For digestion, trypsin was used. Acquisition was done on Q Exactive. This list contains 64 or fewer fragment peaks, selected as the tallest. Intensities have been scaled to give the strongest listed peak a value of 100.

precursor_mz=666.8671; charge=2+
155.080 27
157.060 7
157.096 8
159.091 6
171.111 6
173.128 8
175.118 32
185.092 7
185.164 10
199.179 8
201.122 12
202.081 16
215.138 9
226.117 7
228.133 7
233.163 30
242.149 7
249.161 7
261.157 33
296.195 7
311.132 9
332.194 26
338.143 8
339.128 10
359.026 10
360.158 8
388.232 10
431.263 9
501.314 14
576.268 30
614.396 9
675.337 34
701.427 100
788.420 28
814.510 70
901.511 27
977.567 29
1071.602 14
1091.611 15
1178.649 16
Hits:
* GPSNYLSLLVNR (firm)
Modifications: none | Elemental formula: C59H97N17O18 | Calculated monoisotopic mass: 1331.7197 Da | Precursor error: -0.1 ppm | Bond coverage: 9 of 11 | Neutral mass: 1331.720 Da | Stretches of unproven order: G1-P2, V10-N11
Fragment matches:
155.080 27 b2
157.060 7 n/a
157.096 8 internal-PS-28
159.091 6 n/a
171.111 6 n/a
173.128 8 internal-LS-28
175.118 32 y1
185.092 7 internal-PS
185.164 10 n/a
199.179 8 n/a
201.122 12 internal-LS
202.081 16 internal-SN
215.138 9 n/a
226.117 7 n/a
228.133 7 n/a
233.163 30 n/a
242.149 7 n/a
249.161 7 n/a
261.157 33 n/a
296.195 7 n/a
311.132 9 n/a
332.194 26 n/a
338.143 8 b4-18
339.128 10 b4-17
359.026 10 n/a
360.158 8 n/a
388.232 10 y3
431.263 9 n/a
501.314 14 y4
576.268 30 n/a
614.396 9 y5
675.337 34 n/a
701.427 100 y6
788.420 28 n/a
814.510 70 y7
901.511 27 n/a
977.567 29 y8
1071.602 14 n/a
1091.611 15 y9
1178.649 16 y10